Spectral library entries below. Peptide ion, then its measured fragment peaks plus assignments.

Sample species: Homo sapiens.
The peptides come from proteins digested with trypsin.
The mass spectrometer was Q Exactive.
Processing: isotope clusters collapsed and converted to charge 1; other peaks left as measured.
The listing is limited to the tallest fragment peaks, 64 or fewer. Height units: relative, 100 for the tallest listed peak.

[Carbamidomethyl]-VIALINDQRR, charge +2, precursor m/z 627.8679
-----
96.805[1.67%]
101.071[16.39%] Imm-Q
102.055[4.41%]
110.072[3.40%]
112.087[1.21%] Imm-R-NH3
120.080[4.75%]
129.102[29.39%] a1
130.086[4.16%]
136.076[5.74%]
141.102[1.13%]
143.119[1.24%]
147.112[6.39%]
153.103[1.15%]
157.097[10.60%] b1
157.133[2.04%]
159.888[1.32%]
167.081[3.57%]
175.119[9.22%] y1
185.092[7.33%]
199.108[1.14%]
213.124[1.02%]
226.118[1.03%]
227.103[2.67%]
242.186[17.09%] a2
248.161[4.51%]
270.180[5.40%] b2
296.125[4.62%]
314.134[2.17%]
341.218[10.15%] b3
345.141[1.46%]
361.246[1.25%]
385.171[3.21%]
454.302[2.50%] b4
459.280[4.02%] y3
493.282[1.34%] y8++
509.230[1.03%]
525.311[1.91%]
589.265[2.59%]
619.357[1.54%] p-NH3++
671.317[1.07%] y5-NH3
783.416[1.42%] y6-H2O
784.409[2.44%] y6-NH3
788.334[1.07%]
796.328[1.04%]
803.846[1.03%]
828.875[1.41%]
869.443[1.04%]
870.448[3.51%]
876.432[1.02%]
940.479[1.03%]
941.487[2.71%]
967.541[1.11%] y8-H2O
968.528[5.94%] y8-NH3
985.557[1.56%] y8
1070.519[8.33%]
1081.616[1.23%] y9-NH3
1098.640[1.03%] y9
1099.626[1.16%]
1156.555[10.40%]
1254.729[100.00%] p
1509.659[2.24%]
1526.689[2.42%]
1752.798[3.16%]
-----
Reliability: 90%